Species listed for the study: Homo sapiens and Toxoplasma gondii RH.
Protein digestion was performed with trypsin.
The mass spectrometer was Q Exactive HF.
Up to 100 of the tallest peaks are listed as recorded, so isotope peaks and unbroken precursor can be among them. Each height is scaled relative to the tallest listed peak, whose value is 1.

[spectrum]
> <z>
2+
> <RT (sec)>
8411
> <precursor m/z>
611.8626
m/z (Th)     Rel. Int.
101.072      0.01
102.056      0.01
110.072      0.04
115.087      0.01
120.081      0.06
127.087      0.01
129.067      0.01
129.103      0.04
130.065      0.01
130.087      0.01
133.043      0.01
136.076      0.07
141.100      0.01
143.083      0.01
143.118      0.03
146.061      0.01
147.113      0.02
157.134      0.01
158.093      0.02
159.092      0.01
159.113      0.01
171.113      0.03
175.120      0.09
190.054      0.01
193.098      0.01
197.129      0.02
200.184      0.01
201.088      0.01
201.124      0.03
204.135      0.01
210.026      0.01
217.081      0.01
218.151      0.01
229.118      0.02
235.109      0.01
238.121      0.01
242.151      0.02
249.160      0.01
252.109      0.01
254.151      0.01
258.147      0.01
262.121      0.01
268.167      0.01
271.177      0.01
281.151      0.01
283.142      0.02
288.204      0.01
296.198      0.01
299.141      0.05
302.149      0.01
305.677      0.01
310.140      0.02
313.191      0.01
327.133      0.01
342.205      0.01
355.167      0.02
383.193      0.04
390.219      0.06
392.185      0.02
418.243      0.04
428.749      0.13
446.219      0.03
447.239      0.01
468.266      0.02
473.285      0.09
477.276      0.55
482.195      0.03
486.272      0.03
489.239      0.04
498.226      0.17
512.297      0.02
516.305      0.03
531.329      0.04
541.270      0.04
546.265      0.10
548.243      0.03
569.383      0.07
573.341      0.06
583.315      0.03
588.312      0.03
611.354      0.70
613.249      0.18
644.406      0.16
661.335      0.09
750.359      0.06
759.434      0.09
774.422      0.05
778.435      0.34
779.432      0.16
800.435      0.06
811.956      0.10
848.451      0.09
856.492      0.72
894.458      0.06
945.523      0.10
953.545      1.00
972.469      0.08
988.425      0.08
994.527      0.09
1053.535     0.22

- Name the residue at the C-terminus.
  Residue: arginine (R).

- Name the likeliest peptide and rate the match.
  1. VAVPPDLLSGVR (99%)

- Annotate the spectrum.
  - a2, 143.118
- y1-NH3, 158.093
- b2, 171.113
- y1, 175.120
- int VP, 197.129
- int LS, 201.124
- int DL, 229.118
- int LSG, 258.147
- int AVP, 268.167
- int PPD, 310.140
- int DLL, 342.205
- y4, 418.243
- y8++, 428.749
- y9-H2O++, 468.266
- y9++, 477.276
- y5, 531.329
- y6, 644.406
- y7, 759.434
- y8, 856.492
- y9, 953.545

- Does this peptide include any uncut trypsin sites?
  No missed cleavages.